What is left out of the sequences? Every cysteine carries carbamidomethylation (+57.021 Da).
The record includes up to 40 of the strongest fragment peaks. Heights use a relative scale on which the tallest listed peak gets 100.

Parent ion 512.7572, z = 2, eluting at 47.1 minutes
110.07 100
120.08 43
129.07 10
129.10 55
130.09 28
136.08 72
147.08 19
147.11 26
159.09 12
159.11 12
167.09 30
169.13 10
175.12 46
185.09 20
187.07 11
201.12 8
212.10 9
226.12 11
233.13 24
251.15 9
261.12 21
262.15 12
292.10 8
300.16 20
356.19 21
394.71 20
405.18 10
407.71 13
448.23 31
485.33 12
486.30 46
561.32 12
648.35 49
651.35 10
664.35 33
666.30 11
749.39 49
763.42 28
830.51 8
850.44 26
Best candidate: SSTTSLWSR (near certain, 99%)
Mods: none
Monoisotopic mass: 1023.4985 Da
Error: +1.3 ppm
Share of listed intensity explained: 26%
Cleavages seen: 7 of 8
Taxon: Solanum lycopersicum
What each peak is:
175.12 → y1
262.15 → y2
448.23 → y3
561.32 → y4
648.35 → y5
749.39 → y6
850.44 → y7
147.08 → a2
159.09 → immonium W

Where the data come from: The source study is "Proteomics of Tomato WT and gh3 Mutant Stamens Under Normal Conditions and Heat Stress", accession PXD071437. The biological source of the sample is Solanum lycopersicum. Digestion enzyme: trypsin. MS used: Q Exactive.